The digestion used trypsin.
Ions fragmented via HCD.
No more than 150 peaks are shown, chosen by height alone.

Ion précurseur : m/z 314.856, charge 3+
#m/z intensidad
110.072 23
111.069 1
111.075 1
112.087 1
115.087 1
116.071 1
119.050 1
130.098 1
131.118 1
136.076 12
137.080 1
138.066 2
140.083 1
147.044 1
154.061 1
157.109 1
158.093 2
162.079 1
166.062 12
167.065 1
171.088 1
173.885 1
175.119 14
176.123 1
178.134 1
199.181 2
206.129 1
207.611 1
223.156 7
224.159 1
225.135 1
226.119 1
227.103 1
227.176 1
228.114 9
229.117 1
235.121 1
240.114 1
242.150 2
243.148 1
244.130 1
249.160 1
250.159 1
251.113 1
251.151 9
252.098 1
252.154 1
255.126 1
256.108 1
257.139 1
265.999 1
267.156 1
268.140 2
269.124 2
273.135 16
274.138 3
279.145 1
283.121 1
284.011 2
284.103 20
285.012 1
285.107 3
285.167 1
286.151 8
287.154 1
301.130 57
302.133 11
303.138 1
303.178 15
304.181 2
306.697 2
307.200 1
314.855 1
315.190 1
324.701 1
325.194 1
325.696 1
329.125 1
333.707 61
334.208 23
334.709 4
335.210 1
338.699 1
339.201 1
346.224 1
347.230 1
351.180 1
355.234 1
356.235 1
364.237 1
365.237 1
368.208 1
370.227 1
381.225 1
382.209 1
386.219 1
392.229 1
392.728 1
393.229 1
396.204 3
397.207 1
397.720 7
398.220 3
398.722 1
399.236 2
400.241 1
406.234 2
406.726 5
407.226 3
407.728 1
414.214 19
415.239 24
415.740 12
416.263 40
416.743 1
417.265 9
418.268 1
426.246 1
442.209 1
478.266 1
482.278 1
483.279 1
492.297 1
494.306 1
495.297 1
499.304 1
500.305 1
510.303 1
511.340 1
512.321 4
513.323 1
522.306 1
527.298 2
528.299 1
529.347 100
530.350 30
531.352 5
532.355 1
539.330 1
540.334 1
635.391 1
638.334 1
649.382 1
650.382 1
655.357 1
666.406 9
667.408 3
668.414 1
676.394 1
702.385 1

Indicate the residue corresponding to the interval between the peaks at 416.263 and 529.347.
The step is 113.084; leucine or isoleucine (L/I) has residue mass 113.084 and matches it.

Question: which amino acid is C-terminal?
Arginine, symbol R.

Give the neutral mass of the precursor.
In daltons, 941.546, from (m/z − 1.00728) × 3.

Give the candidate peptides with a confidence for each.
* LYHLLQR	firm, 99%

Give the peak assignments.
175.119 (y1), 303.178 (y2), 416.263 (y3), 529.347 (y4), 666.406 (y5), 333.707 (y5(2+)), 415.239 (y6(2+)), 414.214 (b3), 207.611 (b3(2+)), 527.298 (b4), 157.109 (y1-H2O), 158.093 (y1-NH3), 285.167 (y2-H2O), 286.151 (y2-NH3), 399.236 (y3-NH3), 511.340 (y4-H2O), 512.321 (y4-NH3), 649.382 (y5-NH3), 325.194 (y5-NH3(2+)), 406.726 (y6-NH3(2+)), 396.204 (b3-H2O), 249.160 (a2), 386.219 (a3), 499.304 (a4), 314.855 (prec(3+)), 199.181 (LL-CO internal), 223.156 (HL-CO internal), 227.176 (LL internal), 242.150 (LQ internal), 251.151 (HL internal), 273.135 (YH-CO internal), 301.130 (YH internal), 355.234 (LLQ internal), 364.237 (HLL internal), 492.297 (HLLQ internal), 110.072 (immonium H), 112.087 (immonium R-NH3), 136.076 (immonium Y), 111.075 (immonium H isotope), 137.080 (immonium Y isotope), 176.123 (y1 isotope), 224.159 (HL-CO internal isotope), 252.154 (HL internal isotope), 274.138 (YH-CO internal isotope), 287.154 (y2-NH3 isotope), 302.133 (YH internal isotope), 303.138 (YH internal 2nd isotope), 304.181 (y2 isotope), 315.190 (prec(3+) isotope), 325.696 (y5-NH3(2+) isotope), 334.208 (y5(2+) isotope), 334.709 (y5(2+) 2nd isotope), 335.210 (y5(2+) 3rd isotope), 356.235 (LLQ internal isotope), 365.237 (HLL internal isotope), 397.207 (b3-H2O isotope), 400.241 (y3-NH3 isotope), 407.226 (y6-NH3(2+) isotope), 407.728 (y6-NH3(2+) 2nd isotope), 415.740 (y6(2+) isotope), 417.265 (y3 isotope), 418.268 (y3 2nd isotope), 500.305 (a4 isotope), 513.323 (y4-NH3 isotope), 528.299 (b4 isotope), 530.350 (y4 isotope), 531.352 (y4 2nd isotope), 532.355 (y4 3rd isotope), 650.382 (y5-NH3 isotope), 667.408 (y5 isotope), 668.414 (y5 2nd isotope)

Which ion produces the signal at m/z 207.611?
m/z 207.611 is b3(2+): the first 3 residues (LYH), charge 2+.

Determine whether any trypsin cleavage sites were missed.
Zero missed sites.